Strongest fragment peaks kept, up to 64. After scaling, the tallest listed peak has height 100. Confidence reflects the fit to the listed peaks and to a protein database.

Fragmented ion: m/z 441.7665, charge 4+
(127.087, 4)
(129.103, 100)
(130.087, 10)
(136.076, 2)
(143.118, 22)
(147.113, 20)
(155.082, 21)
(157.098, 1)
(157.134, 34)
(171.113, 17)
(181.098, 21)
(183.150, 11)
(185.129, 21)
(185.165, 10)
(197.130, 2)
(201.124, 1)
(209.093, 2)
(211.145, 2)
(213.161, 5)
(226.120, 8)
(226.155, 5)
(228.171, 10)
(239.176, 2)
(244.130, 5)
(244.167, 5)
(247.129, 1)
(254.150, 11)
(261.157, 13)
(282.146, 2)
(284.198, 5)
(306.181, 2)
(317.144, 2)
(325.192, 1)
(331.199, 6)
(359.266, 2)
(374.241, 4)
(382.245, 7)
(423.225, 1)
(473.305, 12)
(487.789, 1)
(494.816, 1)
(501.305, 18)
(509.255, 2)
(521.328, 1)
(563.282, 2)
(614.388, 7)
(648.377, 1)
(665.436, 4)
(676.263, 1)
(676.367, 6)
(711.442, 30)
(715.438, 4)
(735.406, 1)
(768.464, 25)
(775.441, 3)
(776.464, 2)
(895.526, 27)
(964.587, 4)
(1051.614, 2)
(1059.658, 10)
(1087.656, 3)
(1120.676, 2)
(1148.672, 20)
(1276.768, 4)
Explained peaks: y1 +K 147.113 | y2 +N 261.157 | y3 +L 374.241 | y4 +V 473.305 | y6 +EI 715.438 | b2 +VA 171.113 | b3 +I 284.198 | b7 665.436 | y1-H2O 129.103 | y1-NH3 130.087 | y2-NH3 244.130 | a2 143.118
Match: VAIVKPGVPM[Carbamidomethyl]EIVLNK
Chance of being right: 20%
Could also be: VAIVK[Carbamidomethyl]PGVPMEIVLNK (5%)
The peaks do not settle the modification site.

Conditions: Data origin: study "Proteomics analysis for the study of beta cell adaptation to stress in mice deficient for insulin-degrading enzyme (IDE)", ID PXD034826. Source species: Mus musculus. The sample: strain: NOD; material: pancreatic islets. The enzyme used for digestion was trypsin. MS/MS acquired on timsTOF. Where isotope peaks gave a fragment's charge, it was converted to its singly charged m/z.